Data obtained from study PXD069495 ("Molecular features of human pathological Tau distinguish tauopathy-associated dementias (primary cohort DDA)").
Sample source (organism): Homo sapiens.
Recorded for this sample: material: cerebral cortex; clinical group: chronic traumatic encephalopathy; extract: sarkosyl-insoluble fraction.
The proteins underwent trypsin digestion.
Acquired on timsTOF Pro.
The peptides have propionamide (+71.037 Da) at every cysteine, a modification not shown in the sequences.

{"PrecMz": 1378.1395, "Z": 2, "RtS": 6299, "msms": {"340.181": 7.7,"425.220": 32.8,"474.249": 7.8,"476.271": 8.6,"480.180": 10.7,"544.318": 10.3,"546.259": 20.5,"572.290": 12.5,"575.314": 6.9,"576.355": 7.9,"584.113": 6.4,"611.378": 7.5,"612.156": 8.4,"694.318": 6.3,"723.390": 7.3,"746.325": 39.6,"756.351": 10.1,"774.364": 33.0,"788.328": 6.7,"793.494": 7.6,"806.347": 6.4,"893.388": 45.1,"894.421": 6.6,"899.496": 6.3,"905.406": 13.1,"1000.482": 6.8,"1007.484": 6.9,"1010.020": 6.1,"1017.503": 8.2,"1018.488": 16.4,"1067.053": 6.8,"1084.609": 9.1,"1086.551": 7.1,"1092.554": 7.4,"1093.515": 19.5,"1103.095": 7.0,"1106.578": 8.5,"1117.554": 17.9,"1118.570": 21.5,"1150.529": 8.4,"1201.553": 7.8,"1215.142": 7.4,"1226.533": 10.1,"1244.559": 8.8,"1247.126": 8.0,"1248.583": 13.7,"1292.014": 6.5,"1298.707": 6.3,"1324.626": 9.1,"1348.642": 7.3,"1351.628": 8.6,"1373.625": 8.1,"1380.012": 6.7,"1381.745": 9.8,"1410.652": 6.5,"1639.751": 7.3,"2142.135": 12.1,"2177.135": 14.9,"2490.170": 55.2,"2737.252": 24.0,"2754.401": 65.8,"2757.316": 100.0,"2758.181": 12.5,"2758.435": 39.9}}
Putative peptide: MVDSLVEMLVETSDLSIFCFYSR
Confidence: 0.90
Not ruled out: none close
Modifications: only the fixed ones | Chemical formula: C122H191N27O39S3 | Precursor mass error: -11.3 ppm | Bonds covered: 10 of 22 | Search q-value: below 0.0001 | Protein: Nck-associated protein 1 (NCKAP1, Q9Y2A7) | Order taken from the database: M1-L5, V6-E7, E11-L15, S16-I17, Y21-R23
Peak annotations:
m/z 893.388: y6
m/z 746.325: y5
m/z 774.364: b7
m/z 425.220: y3
m/z 546.259: b5
m/z 1093.515: y8
m/z 1117.554: b10
m/z 1018.488: b9
m/z 905.406: b8
m/z 572.290: y4
m/z 756.351: b7-H2O
m/z 1000.482: b9-H2O